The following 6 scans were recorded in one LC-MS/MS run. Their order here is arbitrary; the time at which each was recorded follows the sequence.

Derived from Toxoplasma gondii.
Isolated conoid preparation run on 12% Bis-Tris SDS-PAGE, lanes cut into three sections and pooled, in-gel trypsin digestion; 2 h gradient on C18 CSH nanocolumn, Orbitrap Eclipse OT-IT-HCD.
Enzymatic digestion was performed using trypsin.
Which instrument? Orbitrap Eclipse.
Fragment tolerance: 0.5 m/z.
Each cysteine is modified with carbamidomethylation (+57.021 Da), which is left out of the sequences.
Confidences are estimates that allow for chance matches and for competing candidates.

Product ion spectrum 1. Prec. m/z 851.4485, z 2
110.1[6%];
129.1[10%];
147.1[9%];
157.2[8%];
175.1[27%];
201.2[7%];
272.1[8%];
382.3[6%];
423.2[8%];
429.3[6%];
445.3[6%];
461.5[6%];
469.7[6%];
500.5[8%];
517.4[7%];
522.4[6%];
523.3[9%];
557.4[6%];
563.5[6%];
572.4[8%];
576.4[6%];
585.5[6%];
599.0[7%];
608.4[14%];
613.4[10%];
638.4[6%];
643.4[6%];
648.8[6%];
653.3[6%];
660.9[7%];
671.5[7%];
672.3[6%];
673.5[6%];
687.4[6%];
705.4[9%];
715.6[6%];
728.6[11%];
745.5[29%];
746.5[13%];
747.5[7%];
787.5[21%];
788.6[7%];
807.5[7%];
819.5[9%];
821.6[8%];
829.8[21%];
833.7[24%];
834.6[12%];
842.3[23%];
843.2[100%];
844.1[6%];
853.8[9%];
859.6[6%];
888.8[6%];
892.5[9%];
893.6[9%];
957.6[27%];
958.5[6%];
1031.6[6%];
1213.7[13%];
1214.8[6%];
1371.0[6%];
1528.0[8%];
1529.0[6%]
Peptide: RGGTTVVGGGDSVAAIER (almost certain, 99%)
Fragment ions:
110.1[6%] n/a;
129.1[10%] a_1;
147.1[9%] n/a;
157.2[8%] y_1-H2O;
175.1[27%] y_1;
201.2[7%] n/a;
272.1[8%] n/a;
382.3[6%] n/a;
423.2[8%] n/a;
429.3[6%] n/a;
445.3[6%] a_5;
461.5[6%] n/a;
469.7[6%] n/a;
500.5[8%] n/a;
517.4[7%] n/a;
522.4[6%] n/a;
523.3[9%] n/a;
557.4[6%] n/a;
563.5[6%] n/a;
572.4[8%] b_6;
576.4[6%] n/a;
585.5[6%] n/a;
599.0[7%] n/a;
608.4[14%] n/a;
613.4[10%] n/a;
638.4[6%] n/a;
643.4[6%] n/a;
648.8[6%] n/a;
653.3[6%] b_7-H2O;
660.9[7%] n/a;
671.5[7%] b_7;
672.3[6%] n/a;
673.5[6%] n/a;
687.4[6%] n/a;
705.4[9%] n/a;
715.6[6%] n/a;
728.6[11%] b_8;
745.5[29%] y_7;
746.5[13%] y_7 isotope;
747.5[7%] n/a;
787.5[21%] n/a;
788.6[7%] n/a;
807.5[7%] n/a;
819.5[9%] n/a;
821.6[8%] n/a;
829.8[21%] n/a;
833.7[24%] n/a;
834.6[12%] n/a;
842.3[23%] n/a;
843.2[100%] n/a;
844.1[6%] n/a;
853.8[9%] n/a;
859.6[6%] n/a;
888.8[6%] n/a;
892.5[9%] n/a;
893.6[9%] n/a;
957.6[27%] b_11;
958.5[6%] b_11 isotope;
1031.6[6%] y_11;
1213.7[13%] n/a;
1214.8[6%] n/a;
1371.0[6%] n/a;
1528.0[8%] b_17;
1529.0[6%] n/a
RT: 32.7 min

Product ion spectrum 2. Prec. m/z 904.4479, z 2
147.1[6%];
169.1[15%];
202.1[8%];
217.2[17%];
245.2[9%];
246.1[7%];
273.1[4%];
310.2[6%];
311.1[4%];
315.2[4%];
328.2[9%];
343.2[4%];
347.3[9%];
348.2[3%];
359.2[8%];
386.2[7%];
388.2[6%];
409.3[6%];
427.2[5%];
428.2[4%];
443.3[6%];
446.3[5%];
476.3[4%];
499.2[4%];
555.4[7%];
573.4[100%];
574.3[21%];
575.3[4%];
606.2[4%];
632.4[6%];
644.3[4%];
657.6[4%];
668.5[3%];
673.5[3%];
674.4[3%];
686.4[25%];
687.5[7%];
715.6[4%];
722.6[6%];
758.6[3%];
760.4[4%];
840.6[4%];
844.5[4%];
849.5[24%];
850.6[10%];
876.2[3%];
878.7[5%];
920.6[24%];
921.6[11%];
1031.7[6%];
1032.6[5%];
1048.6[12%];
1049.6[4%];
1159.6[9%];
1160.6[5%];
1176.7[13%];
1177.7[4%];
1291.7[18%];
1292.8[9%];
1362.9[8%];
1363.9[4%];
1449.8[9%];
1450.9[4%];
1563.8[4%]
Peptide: LMNSADQQAYLPETVK (almost certain, 99%)
Fragment ions:
147.1[6%] y_1;
169.1[15%] n/a;
202.1[8%] n/a;
217.2[17%] a_2;
245.2[9%] b_2;
246.1[7%] n/a;
273.1[4%] n/a;
310.2[6%] n/a;
311.1[4%] n/a;
315.2[4%] n/a;
328.2[9%] n/a;
343.2[4%] n/a;
347.3[9%] y_3;
348.2[3%] n/a;
359.2[8%] b_3;
386.2[7%] n/a;
388.2[6%] n/a;
409.3[6%] n/a;
427.2[5%] n/a;
428.2[4%] n/a;
443.3[6%] n/a;
446.3[5%] b_4;
476.3[4%] y_4;
499.2[4%] b_5-H2O;
555.4[7%] y_5-H2O;
573.4[100%] y_5;
574.3[21%] y_5 isotope;
575.3[4%] n/a;
606.2[4%] n/a;
632.4[6%] b_6;
644.3[4%] n/a;
657.6[4%] n/a;
668.5[3%] y_6-H2O;
673.5[3%] n/a;
674.4[3%] n/a;
686.4[25%] y_6;
687.5[7%] y_6 isotope;
715.6[4%] n/a;
722.6[6%] n/a;
758.6[3%] n/a;
760.4[4%] b_7;
840.6[4%] n/a;
844.5[4%] n/a;
849.5[24%] y_7;
850.6[10%] y_7 isotope;
876.2[3%] n/a;
878.7[5%] n/a;
920.6[24%] y_8;
921.6[11%] y_8 isotope;
1031.7[6%] y_9-NH3;
1032.6[5%] y_9-NH3 isotope;
1048.6[12%] y_9;
1049.6[4%] y_9 isotope;
1159.6[9%] y_10-NH3;
1160.6[5%] y_10-NH3 isotope;
1176.7[13%] y_10;
1177.7[4%] y_10 isotope;
1291.7[18%] y_11;
1292.8[9%] y_11 isotope;
1362.9[8%] y_12;
1363.9[4%] y_12 isotope;
1449.8[9%] y_13;
1450.9[4%] y_13 isotope;
1563.8[4%] y_14
RT: 55.9 min

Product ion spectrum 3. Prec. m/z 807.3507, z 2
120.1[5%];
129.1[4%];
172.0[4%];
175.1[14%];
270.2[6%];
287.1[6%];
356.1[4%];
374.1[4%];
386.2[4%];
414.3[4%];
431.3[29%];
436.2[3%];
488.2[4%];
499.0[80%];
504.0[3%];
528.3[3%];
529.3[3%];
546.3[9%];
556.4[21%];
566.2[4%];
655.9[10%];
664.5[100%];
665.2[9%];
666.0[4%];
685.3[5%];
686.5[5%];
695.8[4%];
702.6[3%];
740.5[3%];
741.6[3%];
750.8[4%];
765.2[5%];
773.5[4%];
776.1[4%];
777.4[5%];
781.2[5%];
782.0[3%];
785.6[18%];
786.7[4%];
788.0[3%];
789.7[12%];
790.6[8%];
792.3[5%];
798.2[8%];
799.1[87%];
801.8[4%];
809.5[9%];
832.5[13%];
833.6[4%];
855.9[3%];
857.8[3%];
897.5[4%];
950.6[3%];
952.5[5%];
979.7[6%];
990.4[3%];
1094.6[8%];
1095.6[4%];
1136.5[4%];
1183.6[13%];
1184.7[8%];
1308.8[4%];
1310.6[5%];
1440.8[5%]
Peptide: NGDSEDFFRDQQR (almost certain, 99%)
Fragment ions:
120.1[5%] F immonium;
129.1[4%] n/a;
172.0[4%] b_2;
175.1[14%] y_1;
270.2[6%] b_3-NH3;
287.1[6%] b_3;
356.1[4%] b_4-H2O;
374.1[4%] b_4;
386.2[4%] n/a;
414.3[4%] y_3-NH3;
431.3[29%] y_3;
436.2[3%] n/a;
488.2[4%] n/a;
499.0[80%] y_7^2+;
504.0[3%] n/a;
528.3[3%] y_4-H2O;
529.3[3%] y_4-NH3;
546.3[9%] y_4;
556.4[21%] y_8^2+;
566.2[4%] n/a;
655.9[10%] n/a;
664.5[100%] y_10^2+;
665.2[9%] n/a;
666.0[4%] n/a;
685.3[5%] y_5-NH3;
686.5[5%] n/a;
695.8[4%] n/a;
702.6[3%] n/a;
740.5[3%] n/a;
741.6[3%] n/a;
750.8[4%] n/a;
765.2[5%] b_7;
773.5[4%] n/a;
776.1[4%] n/a;
777.4[5%] n/a;
781.2[5%] n/a;
782.0[3%] n/a;
785.6[18%] n/a;
786.7[4%] n/a;
788.0[3%] n/a;
789.7[12%] n/a;
790.6[8%] n/a;
792.3[5%] n/a;
798.2[8%] n/a;
799.1[87%] n/a;
801.8[4%] n/a;
809.5[9%] n/a;
832.5[13%] y_6-NH3;
833.6[4%] y_6-NH3 isotope;
855.9[3%] n/a;
857.8[3%] n/a;
897.5[4%] n/a;
950.6[3%] n/a;
952.5[5%] n/a;
979.7[6%] n/a;
990.4[3%] n/a;
1094.6[8%] n/a;
1095.6[4%] n/a;
1136.5[4%] n/a;
1183.6[13%] b_10;
1184.7[8%] b_10 isotope;
1308.8[4%] n/a;
1310.6[5%] y_10-NH3;
1440.8[5%] n/a
RT: 29.3 min

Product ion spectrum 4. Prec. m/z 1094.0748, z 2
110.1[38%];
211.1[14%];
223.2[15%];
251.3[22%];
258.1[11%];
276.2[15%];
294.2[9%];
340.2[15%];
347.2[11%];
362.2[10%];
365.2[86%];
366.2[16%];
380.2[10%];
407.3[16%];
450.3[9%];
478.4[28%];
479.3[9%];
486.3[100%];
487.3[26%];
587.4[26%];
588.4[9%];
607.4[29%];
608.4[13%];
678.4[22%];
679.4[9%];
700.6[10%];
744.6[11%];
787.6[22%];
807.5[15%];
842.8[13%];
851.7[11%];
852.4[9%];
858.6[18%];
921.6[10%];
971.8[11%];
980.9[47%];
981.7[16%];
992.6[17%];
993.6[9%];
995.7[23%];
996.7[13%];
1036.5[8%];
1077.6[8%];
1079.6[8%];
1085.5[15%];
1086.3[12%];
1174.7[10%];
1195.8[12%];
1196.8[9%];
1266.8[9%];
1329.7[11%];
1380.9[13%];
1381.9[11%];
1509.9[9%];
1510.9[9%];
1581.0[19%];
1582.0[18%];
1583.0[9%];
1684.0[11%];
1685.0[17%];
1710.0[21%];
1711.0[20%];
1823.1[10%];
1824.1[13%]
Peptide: VQHLEAENASLHASLTPLEK (almost certain, 99%)
Fragment ions:
110.1[38%] H immonium;
211.1[14%] b_2-NH3;
223.2[15%] n/a;
251.3[22%] n/a;
258.1[11%] y_2-H2O;
276.2[15%] y_2;
294.2[9%] n/a;
340.2[15%] n/a;
347.2[11%] b_3-H2O;
362.2[10%] n/a;
365.2[86%] b_3;
366.2[16%] b_3 isotope;
380.2[10%] n/a;
407.3[16%] n/a;
450.3[9%] a_4;
478.4[28%] b_4;
479.3[9%] b_4 isotope;
486.3[100%] y_4;
487.3[26%] y_4 isotope;
587.4[26%] y_5;
588.4[9%] y_5 isotope;
607.4[29%] b_5;
608.4[13%] b_5 isotope;
678.4[22%] b_6;
679.4[9%] b_6 isotope;
700.6[10%] y_6;
744.6[11%] b_14^2+;
787.6[22%] y_7;
807.5[15%] b_7;
842.8[13%] n/a;
851.7[11%] b_16^2+;
852.4[9%] n/a;
858.6[18%] y_8;
921.6[10%] b_8;
971.8[11%] n/a;
980.9[47%] y_18^2+;
981.7[16%] n/a;
992.6[17%] b_9;
993.6[9%] b_9 isotope;
995.7[23%] y_9;
996.7[13%] y_9 isotope;
1036.5[8%] n/a;
1077.6[8%] n/a;
1079.6[8%] b_10;
1085.5[15%] precursor-H2O^2+;
1086.3[12%] n/a;
1174.7[10%] b_11-H2O;
1195.8[12%] y_11;
1196.8[9%] y_11 isotope;
1266.8[9%] y_12;
1329.7[11%] b_12;
1380.9[13%] y_13;
1381.9[11%] y_13 isotope;
1509.9[9%] y_14;
1510.9[9%] y_14 isotope;
1581.0[19%] y_15;
1582.0[18%] y_15 isotope;
1583.0[9%] n/a;
1684.0[11%] b_16-H2O;
1685.0[17%] b_16-NH3;
1710.0[21%] y_16;
1711.0[20%] y_16 isotope;
1823.1[10%] y_17;
1824.1[13%] y_17 isotope
RT: 48.5 min

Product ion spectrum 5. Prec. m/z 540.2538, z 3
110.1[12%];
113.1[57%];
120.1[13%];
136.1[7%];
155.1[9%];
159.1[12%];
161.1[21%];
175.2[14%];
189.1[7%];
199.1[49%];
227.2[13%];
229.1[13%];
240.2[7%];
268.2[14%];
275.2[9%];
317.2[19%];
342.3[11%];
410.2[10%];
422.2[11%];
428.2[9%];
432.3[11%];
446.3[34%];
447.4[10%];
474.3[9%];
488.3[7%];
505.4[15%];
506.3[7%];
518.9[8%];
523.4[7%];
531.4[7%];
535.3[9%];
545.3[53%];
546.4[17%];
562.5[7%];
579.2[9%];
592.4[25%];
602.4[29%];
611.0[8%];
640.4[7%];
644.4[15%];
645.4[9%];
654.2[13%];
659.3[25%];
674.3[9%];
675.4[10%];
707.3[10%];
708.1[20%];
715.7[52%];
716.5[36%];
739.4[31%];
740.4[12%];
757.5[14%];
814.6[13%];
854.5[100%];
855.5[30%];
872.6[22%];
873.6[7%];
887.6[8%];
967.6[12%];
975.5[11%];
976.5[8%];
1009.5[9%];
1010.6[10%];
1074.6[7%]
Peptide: GMNCFHDLVVEAAR (almost certain, 99%)
Fragment ions:
110.1[12%] H immonium;
113.1[57%] n/a;
120.1[13%] F immonium;
136.1[7%] n/a;
155.1[9%] n/a;
159.1[12%] n/a;
161.1[21%] a_2;
175.2[14%] y_1;
189.1[7%] b_2;
199.1[49%] n/a;
227.2[13%] n/a;
229.1[13%] y_2-NH3;
240.2[7%] n/a;
268.2[14%] n/a;
275.2[9%] a_3;
317.2[19%] y_3;
342.3[11%] n/a;
410.2[10%] n/a;
422.2[11%] n/a;
428.2[9%] n/a;
432.3[11%] n/a;
446.3[34%] y_4;
447.4[10%] y_4 isotope;
474.3[9%] n/a;
488.3[7%] b_8^2+;
505.4[15%] y_9^2+;
506.3[7%] n/a;
518.9[8%] n/a;
523.4[7%] n/a;
531.4[7%] n/a;
535.3[9%] n/a;
545.3[53%] y_5;
546.4[17%] y_5 isotope;
562.5[7%] n/a;
579.2[9%] n/a;
592.4[25%] n/a;
602.4[29%] n/a;
611.0[8%] n/a;
640.4[7%] n/a;
644.4[15%] y_6;
645.4[9%] n/a;
654.2[13%] n/a;
659.3[25%] y_11^2+;
674.3[9%] n/a;
675.4[10%] n/a;
707.3[10%] n/a;
708.1[20%] n/a;
715.7[52%] y_12^2+;
716.5[36%] n/a;
739.4[31%] n/a;
740.4[12%] n/a;
757.5[14%] y_7;
814.6[13%] n/a;
854.5[100%] n/a;
855.5[30%] n/a;
872.6[22%] y_8;
873.6[7%] y_8 isotope;
887.6[8%] n/a;
967.6[12%] n/a;
975.5[11%] b_8;
976.5[8%] b_8 isotope;
1009.5[9%] y_9;
1010.6[10%] n/a;
1074.6[7%] b_9
RT: 60.5 min

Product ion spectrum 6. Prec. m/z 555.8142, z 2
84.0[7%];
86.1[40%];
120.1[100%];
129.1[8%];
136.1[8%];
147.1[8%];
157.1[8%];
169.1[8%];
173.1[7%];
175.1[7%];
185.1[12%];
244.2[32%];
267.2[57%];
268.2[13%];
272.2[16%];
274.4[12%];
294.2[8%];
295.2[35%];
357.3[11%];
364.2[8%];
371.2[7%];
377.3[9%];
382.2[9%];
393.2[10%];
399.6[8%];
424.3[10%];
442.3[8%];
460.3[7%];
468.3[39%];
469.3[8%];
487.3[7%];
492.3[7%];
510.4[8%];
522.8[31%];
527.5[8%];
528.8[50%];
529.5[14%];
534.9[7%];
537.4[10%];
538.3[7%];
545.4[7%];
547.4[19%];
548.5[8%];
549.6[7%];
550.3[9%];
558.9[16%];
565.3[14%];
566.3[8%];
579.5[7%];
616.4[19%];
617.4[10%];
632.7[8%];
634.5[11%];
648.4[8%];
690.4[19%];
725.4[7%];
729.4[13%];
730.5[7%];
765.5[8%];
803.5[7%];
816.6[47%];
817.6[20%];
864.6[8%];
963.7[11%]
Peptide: FFSLSATLPK (almost certain, 99%)
Fragment ions:
84.0[7%] n/a;
86.1[40%] L/I immonium;
120.1[100%] n/a;
129.1[8%] y_1-H2O;
136.1[8%] n/a;
147.1[8%] y_1;
157.1[8%] n/a;
169.1[8%] n/a;
173.1[7%] n/a;
175.1[7%] n/a;
185.1[12%] n/a;
244.2[32%] y_2;
267.2[57%] a_2;
268.2[13%] n/a;
272.2[16%] n/a;
274.4[12%] n/a;
294.2[8%] n/a;
295.2[35%] b_2;
357.3[11%] y_3;
364.2[8%] b_3-H2O;
371.2[7%] n/a;
377.3[9%] n/a;
382.2[9%] b_3;
393.2[10%] n/a;
399.6[8%] n/a;
424.3[10%] n/a;
442.3[8%] n/a;
460.3[7%] n/a;
468.3[39%] n/a;
469.3[8%] n/a;
487.3[7%] n/a;
492.3[7%] n/a;
510.4[8%] n/a;
522.8[31%] n/a;
527.5[8%] n/a;
528.8[50%] n/a;
529.5[14%] y_5;
534.9[7%] n/a;
537.4[10%] n/a;
538.3[7%] n/a;
545.4[7%] n/a;
547.4[19%] n/a;
548.5[8%] n/a;
549.6[7%] n/a;
550.3[9%] n/a;
558.9[16%] n/a;
565.3[14%] n/a;
566.3[8%] n/a;
579.5[7%] n/a;
616.4[19%] y_6;
617.4[10%] y_6 isotope;
632.7[8%] n/a;
634.5[11%] n/a;
648.4[8%] n/a;
690.4[19%] n/a;
725.4[7%] n/a;
729.4[13%] y_7;
730.5[7%] y_7 isotope;
765.5[8%] n/a;
803.5[7%] n/a;
816.6[47%] y_8;
817.6[20%] y_8 isotope;
864.6[8%] n/a;
963.7[11%] y_9
RT: 72.9 min